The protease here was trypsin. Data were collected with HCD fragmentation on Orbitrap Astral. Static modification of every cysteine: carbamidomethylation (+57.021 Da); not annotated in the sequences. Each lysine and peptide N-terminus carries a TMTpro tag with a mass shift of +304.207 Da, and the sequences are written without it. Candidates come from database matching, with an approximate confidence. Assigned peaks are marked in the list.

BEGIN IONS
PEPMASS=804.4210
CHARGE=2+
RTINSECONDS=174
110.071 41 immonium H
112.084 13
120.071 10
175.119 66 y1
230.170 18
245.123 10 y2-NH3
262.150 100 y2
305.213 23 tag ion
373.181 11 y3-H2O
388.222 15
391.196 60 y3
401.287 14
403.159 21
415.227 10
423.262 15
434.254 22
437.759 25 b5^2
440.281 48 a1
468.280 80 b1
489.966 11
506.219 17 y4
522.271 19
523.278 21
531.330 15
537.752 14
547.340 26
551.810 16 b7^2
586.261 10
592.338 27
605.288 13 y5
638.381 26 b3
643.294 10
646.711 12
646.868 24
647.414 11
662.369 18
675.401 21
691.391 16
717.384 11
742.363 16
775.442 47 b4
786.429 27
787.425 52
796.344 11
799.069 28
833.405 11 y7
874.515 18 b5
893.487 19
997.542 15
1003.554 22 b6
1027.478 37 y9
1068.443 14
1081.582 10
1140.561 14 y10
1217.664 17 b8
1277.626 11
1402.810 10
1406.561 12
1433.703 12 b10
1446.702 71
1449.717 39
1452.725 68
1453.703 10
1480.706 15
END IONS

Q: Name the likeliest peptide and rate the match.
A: YLGHVEVDESR - high

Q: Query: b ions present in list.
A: b1, b3, b4, b5, b6, b7, b8 and b10.

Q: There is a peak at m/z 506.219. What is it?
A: m/z 506.219 is due to y4, that is, the last 4 residues (DESR), charge 1+.

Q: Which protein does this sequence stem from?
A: Protein numb homolog (NUMB, P49757), residues 43 to 53.